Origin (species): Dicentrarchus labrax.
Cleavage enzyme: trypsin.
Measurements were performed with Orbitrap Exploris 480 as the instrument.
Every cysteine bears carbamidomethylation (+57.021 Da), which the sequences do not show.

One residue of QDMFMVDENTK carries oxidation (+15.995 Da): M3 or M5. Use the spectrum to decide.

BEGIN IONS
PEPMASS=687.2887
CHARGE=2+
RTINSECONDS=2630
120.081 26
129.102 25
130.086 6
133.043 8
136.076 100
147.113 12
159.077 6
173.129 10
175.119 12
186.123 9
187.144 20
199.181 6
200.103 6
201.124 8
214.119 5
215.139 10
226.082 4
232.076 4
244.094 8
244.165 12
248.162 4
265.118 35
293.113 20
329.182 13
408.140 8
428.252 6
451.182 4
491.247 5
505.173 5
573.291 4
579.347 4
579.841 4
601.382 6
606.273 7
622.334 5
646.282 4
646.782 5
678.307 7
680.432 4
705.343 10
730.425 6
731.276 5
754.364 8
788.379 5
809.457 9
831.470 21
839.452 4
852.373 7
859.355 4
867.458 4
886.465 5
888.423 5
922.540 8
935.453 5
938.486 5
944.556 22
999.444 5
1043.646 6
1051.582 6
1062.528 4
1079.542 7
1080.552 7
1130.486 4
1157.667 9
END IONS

Ion(s) y(7) at 852.373 and y(8) at 999.444: match for M5, no match for M3. The site is M5, that is, QDMFM[+15.9949]VDENTK.

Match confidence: firm, 99%
Marked peaks:
- immonium F, 120.081
- y(1)-H2O, 129.102
- y(1)-NH3, 130.086
- y(1), 147.113
- b(2)-H2O, 226.082
- b(2), 244.094
- y(2), 248.162
- y(4), 491.247
- b(4)-NH3, 505.173
- y(5), 606.273
- y(6), 705.343
- y(7)-CH4SO, 788.379
- y(7), 852.373
- y(8)-CH4SO, 935.453
- y(8), 999.444
- y(9), 1130.486